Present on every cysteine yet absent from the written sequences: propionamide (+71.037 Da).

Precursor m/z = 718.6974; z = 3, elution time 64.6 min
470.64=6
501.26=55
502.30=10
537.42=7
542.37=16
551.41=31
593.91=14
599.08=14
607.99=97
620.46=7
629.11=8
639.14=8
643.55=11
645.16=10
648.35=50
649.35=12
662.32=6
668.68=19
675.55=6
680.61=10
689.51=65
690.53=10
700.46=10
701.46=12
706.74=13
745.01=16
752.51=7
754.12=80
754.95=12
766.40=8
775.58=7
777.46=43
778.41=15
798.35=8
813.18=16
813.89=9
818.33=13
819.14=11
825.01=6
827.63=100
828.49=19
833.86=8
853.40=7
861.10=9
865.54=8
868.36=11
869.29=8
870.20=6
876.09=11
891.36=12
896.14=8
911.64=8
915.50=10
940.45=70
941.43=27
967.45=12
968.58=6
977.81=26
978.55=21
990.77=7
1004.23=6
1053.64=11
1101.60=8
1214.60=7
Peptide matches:
#1 QFRPAVDTWLYEFPAGTR - confident, 99%
Modified residues: none | Matched intensity: 65% | Bond coverage: 10 of 17 | Order not shown by the fragments: Q1-P4, A5-T8, G16-T17
What each peak is: y8(2+) = 470.64, y5 = 501.26, y5 13C = 502.30, b9-H2O(2+) = 542.37, b9(2+) = 551.41, b10(2+) = 607.99, y10(2+) = 620.46, y6 = 648.35, y6 13C = 649.35, b11(2+) = 689.51, b12-H2O(2+) = 745.01, b12(2+) = 754.12, y7 = 777.46, y7 13C = 778.41, y14(2+) = 813.89, b13(2+) = 827.63, b14(2+) = 876.09, b15(2+) = 911.64, b8 = 915.50, y8 = 940.45, y8 13C = 941.43, b17(2+) = 990.77, y9 = 1053.64, b9 = 1101.60, b10 = 1214.60

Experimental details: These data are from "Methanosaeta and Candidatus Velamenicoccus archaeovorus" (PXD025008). The proteins had been digested by trypsin. These are CID spectra acquired on LTQ Orbitrap Velos. Fragment masses are of low resolution, good to about 0.5 m/z.